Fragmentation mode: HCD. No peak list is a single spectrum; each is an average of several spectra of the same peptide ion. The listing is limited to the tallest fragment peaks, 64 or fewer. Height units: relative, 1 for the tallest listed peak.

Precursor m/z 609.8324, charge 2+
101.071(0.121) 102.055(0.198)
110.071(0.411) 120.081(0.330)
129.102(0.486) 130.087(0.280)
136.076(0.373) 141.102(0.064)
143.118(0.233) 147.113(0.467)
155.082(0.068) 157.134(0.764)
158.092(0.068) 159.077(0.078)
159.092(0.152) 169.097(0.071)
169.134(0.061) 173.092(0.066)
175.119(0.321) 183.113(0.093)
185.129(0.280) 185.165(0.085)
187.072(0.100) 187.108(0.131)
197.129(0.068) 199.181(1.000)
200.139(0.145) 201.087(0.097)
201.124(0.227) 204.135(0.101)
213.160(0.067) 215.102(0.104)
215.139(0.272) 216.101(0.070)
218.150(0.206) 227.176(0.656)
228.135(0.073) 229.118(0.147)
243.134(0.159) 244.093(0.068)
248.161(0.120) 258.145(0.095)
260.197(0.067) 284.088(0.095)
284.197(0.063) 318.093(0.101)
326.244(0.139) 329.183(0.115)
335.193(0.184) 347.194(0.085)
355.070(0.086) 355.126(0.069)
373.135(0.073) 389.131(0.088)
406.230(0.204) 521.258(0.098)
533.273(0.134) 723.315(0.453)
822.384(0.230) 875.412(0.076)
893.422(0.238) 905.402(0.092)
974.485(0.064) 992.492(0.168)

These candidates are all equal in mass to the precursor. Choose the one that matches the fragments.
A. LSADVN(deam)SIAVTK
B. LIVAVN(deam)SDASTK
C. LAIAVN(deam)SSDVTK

Answer B: LIVAVN(deam)SDASTK. Matching b and y ions: 3 for A, 11 for B and 3 for C.

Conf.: almost certain
Marked peaks:
199.181  a2
227.176  b2
129.102  y1-H2O
147.113  y1
723.315  y7
130.087  y1-NH3
893.422  y9
822.384  y8
406.230  y4
335.193  y3
992.492  y10
326.244  b3
248.161  y2
318.093  int N(deam)SD
521.258  y5
389.131  int N(deam)SDA
875.412  y9-H2O
974.485  y10-H2O
284.197  int IVA